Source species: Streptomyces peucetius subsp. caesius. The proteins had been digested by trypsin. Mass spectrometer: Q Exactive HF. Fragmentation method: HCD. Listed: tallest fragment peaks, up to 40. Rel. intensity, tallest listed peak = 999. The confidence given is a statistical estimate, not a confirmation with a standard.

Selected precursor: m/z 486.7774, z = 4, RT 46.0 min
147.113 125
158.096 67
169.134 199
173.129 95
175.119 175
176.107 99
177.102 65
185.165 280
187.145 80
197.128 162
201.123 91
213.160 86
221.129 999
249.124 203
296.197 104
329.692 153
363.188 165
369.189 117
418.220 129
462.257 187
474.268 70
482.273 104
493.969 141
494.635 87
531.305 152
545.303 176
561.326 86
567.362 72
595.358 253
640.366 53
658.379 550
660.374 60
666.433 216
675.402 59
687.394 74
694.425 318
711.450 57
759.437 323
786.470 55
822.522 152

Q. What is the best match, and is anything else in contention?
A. TFTDPRDILVKPVVSEK (0.99)

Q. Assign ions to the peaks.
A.
221.13 a2
658.38 y6
694.43 internal PRDILV
185.17 internal LV-CO
595.36 internal PRDIL
249.12 b2
169.13 internal PV-CO
462.26 y4
363.19 y3
197.13 internal PV
329.69 y6²⁺
493.97 y13³⁺
147.11 y1
369.19 internal DPR
296.20 internal PVV
482.27 precursor-H2O⁴⁺
213.16 internal LV
561.33 y5
786.47 y7
640.37 y6-H2O

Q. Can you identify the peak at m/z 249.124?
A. At m/z 249.124: b2, corresponding to the first 2 residues (TF), charge 1+.

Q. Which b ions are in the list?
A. b2.

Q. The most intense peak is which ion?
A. m/z: 221.129 | Ion: a2 | Description: the first 2 residues (TF), charge 1+, minus CO